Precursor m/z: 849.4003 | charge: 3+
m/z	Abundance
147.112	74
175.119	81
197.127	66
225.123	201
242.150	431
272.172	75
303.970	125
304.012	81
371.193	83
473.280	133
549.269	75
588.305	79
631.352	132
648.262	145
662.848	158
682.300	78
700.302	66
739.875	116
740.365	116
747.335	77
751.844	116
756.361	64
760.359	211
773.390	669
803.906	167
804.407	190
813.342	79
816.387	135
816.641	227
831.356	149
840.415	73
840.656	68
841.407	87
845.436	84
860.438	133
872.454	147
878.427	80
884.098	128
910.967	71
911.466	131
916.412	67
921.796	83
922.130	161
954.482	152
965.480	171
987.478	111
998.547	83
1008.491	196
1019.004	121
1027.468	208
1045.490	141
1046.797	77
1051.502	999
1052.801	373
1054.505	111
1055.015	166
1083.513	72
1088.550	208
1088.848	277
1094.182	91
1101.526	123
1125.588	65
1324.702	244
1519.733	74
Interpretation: ESGPTLDMPVPSSFNDVGQDGQLR
Match confidence: 90%
PTMs: none
Elemental formula: C107H168N30O40S
Calculated monoisotopic mass: 2545.1755 Da
Bond coverage: 10 of 23
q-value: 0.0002
From protein: Beta-glucuronidase (GUSB, A3KMY8)
Location: 71-94
What each peak is: 175.119 (y1+) | 371.193 (internal VPSS) | 473.280 (y4+) | 588.305 (y5+) | 648.262 (internal PSSFND) | 682.300 (b7-H2O+) | 700.302 (b7+) | 751.844 (y14-NH3++) | 756.361 (y7-NH3+) | 760.359 (y14++) | 773.390 (y7+) | 813.342 (b8-H2O+) | 831.356 (b8+) | 872.454 (y8+) | 987.478 (y9+) | 1027.468 (b10+) | 1083.513 (y10-H2O+) | 1101.526 (y10+) | 1519.733 (y14+)

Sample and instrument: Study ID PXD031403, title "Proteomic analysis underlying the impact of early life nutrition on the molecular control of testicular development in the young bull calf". The sample analysed here came from Bos taurus. The enzyme used for digestion was trypsin. Mass spectrometer Q Exactive, fragmentation HCD.